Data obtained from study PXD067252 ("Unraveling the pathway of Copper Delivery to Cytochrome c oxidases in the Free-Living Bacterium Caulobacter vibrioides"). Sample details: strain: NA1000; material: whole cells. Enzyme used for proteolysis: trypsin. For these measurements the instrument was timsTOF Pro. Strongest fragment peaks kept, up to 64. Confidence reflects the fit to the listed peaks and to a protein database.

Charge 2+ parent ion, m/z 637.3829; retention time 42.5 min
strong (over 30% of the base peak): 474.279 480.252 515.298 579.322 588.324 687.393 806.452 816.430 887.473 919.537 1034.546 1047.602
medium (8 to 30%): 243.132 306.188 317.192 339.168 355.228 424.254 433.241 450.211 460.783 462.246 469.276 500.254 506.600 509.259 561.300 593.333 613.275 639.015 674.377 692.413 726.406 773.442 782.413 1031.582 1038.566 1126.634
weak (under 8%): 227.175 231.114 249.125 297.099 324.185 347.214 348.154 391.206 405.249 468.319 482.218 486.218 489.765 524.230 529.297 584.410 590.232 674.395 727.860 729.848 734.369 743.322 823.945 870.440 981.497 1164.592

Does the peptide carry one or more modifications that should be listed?
None to report.

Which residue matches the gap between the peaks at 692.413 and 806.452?
With a residue mass of 114.043, asparagine (N) matches the gap of 114.039.

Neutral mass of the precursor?
Taking the proton mass 1.00728 off the m/z and then multiplying by 2 gives 1272.751 Da.

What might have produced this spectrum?
IIQINLVGTFR [0.99]

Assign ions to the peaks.
227.175  b2
355.228  b3
462.246  y4-H2O
468.319  b4
469.276  int IQIN
480.252  y4
515.298  y9-H2O++
579.322  y5
674.395  y6-H2O
692.413  y6
806.452  y7
919.537  y8
1047.602  y9